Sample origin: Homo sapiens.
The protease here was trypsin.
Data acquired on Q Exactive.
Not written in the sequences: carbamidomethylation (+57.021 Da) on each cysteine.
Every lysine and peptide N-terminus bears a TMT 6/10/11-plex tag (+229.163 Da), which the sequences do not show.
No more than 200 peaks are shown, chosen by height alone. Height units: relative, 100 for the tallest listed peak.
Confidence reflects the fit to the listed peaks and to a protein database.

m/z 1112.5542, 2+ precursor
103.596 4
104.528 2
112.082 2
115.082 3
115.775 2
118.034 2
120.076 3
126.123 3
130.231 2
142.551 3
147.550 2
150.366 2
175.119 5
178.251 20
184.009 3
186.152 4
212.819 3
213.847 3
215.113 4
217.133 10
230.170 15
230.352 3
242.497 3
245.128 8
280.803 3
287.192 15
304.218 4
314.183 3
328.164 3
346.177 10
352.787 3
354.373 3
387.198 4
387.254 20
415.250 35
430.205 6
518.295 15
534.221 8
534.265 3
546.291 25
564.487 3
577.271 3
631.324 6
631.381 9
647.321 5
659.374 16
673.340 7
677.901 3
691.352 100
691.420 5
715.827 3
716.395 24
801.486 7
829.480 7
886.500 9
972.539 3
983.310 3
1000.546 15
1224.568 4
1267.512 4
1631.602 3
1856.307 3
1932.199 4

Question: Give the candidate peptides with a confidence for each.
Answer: GQMLGLGNPSFSDPFTGGGR
Chance of being right: 0.99

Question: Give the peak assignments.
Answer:
126.123	tag reporter
175.119	y(1)
215.113	y(2)-17
217.133	internal PF-28
230.170	intact tag
245.128	internal PF
287.192	b(1)
328.164	internal PFT-18
346.177	internal PFT
387.254	a(2)
415.250	b(2)
430.205	y(5)-17
518.295	a(3)
534.221	internal PSFSD
546.291	b(3)
577.271	y(6)-17
631.381	a(4)
659.374	b(4)
673.340	y(7)-18
691.352	y(7)
716.395	b(5)
801.486	a(6)
829.480	b(6)
886.500	b(7)
1000.546	b(8)
1224.568	y(12)

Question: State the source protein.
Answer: Phospholipase A-2-activating protein (PLAA, Q9Y263), residues 457 to 476.

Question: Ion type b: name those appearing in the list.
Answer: b1, b2, b3, b4, b5, b6, b7 and b8.